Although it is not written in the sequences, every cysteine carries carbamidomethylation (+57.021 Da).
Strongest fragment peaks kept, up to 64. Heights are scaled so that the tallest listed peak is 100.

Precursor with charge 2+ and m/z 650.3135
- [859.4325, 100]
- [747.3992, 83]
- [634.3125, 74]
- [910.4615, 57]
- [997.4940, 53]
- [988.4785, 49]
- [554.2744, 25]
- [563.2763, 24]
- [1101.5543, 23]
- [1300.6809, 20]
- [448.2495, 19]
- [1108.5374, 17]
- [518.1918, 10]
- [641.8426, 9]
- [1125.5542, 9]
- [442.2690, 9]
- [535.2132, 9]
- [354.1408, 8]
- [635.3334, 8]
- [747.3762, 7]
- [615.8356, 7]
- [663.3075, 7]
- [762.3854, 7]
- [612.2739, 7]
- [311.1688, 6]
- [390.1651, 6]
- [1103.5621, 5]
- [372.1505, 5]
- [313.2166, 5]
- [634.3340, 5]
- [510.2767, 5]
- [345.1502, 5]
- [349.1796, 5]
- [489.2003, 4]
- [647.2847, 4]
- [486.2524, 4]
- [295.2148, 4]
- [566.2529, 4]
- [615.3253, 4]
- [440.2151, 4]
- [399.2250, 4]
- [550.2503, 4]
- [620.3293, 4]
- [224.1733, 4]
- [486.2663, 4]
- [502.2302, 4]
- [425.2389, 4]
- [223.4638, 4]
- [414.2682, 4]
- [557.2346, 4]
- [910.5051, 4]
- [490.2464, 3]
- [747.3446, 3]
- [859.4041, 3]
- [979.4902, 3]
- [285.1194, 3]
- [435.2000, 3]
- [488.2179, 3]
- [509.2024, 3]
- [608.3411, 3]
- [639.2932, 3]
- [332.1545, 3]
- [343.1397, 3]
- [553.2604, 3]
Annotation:
285.1194  b(3)-H2O
332.1545  y(3)-NH3
349.1796  y(3)
372.1505  b(4)-H2O
390.1651  b(4)
399.2250  internal LADV
448.2495  y(4)
490.2464  y(9)-H2O 2+
535.2132  b(5)-H2O
554.2744  y(10)-H2O 2+
563.2763  y(5)
634.3125  y(6)
747.3992  y(7)
910.4615  y(8)
979.4902  y(9)-H2O
997.4940  y(9)
1108.5374  y(10)-NH3
1125.5542  y(10)
Likeliest peptide: SSQSYLADVSSR, confident, 99%
Elemental formula: C53H86N16O22; Precursor error: +1.7 ppm; Share of listed intensity explained: 50%; Cleavages seen: 8 of 11; Order not shown by the fragments: S10-R12
Looks chimeric with: AKIEPVVEEMR (2+), giving y(3) 435.2000, y(5) 663.3075, y(6) 762.3854, y(7) 859.4325, y(8) 988.4785, y(9) 1101.5543

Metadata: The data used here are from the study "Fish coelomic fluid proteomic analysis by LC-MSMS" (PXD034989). Digestion protease: trypsin. Instrument = timsTOF Pro.